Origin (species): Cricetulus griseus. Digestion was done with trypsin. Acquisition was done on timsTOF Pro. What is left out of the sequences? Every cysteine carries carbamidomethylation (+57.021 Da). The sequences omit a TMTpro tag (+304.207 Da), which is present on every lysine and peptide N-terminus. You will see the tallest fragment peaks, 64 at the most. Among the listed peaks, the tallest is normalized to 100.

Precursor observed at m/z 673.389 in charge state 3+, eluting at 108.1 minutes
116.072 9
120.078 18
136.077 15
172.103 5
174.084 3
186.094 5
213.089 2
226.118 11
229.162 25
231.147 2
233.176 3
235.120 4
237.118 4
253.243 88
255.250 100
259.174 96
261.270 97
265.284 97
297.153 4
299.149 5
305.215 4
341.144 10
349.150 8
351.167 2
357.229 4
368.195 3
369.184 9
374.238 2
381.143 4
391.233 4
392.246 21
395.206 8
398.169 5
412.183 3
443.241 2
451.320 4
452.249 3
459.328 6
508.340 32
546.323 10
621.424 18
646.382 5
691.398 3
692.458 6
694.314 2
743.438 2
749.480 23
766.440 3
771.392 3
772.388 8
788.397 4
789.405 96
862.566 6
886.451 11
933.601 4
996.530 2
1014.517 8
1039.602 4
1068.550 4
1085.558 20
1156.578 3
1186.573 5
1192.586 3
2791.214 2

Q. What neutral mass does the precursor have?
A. The expression (m/z − 1.00728) × 3 evaluates to 2017.145 Da.

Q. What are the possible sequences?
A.
#1 SPGQDPQAALGALGK [confident, 99%]

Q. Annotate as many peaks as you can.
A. b5 (789.405) | y2 (508.340) | y5 (749.480) | b1 (392.246) | b8 (1085.558) | y3 (621.424) | b6 (886.451) | b3 (546.323) | QDP internal (341.144) | b7 (1014.517) | b5-NH3 (772.388) | y4 (692.458) | y6 (862.566) | PGQD internal (398.169) | tag ion (305.215) | PQA internal (297.153) | y1 (451.320) | y7 (933.601) | DPQA internal (412.183) | b9 (1156.578) | PQAA internal (368.195) | b5-H2O (771.392)